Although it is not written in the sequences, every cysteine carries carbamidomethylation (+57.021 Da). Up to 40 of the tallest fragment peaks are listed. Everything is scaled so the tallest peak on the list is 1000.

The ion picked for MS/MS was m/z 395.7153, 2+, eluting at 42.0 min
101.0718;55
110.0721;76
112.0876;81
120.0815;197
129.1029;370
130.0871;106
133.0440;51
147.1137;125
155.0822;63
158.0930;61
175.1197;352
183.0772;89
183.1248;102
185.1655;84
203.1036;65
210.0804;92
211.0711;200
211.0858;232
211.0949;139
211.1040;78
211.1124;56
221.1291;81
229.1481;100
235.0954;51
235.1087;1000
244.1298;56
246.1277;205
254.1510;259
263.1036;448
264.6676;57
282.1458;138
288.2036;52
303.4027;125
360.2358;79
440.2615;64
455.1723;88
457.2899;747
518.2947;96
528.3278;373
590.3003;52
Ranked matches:
1. DFAPGKR - fairly confident
PTMs: none
Calculated mass: 789.4133 Da
Share of listed intensity explained: 54%
Bond coverage: 4 of 6
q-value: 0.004
Observed mass: 789.416 Da
Order not shown by the fragments: D1-F2, G5-K6
Annotated peaks: 112.0876 (imm. R-NH3) | 120.0815 (imm. F) | 155.0822 (internal PG) | 158.0930 (y1-NH3) | 175.1197 (y1) | 229.1481 (y4^2) | 235.1087 (a2) | 263.1036 (b2) | 264.6676 (y5^2) | 360.2358 (y3) | 440.2615 (y4-NH3) | 457.2899 (y4) | 528.3278 (y5)

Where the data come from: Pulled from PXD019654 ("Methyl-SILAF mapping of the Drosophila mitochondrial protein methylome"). Species: Drosophila melanogaster. The digesting enzyme was trypsin. Method used for fragmentation: HCD.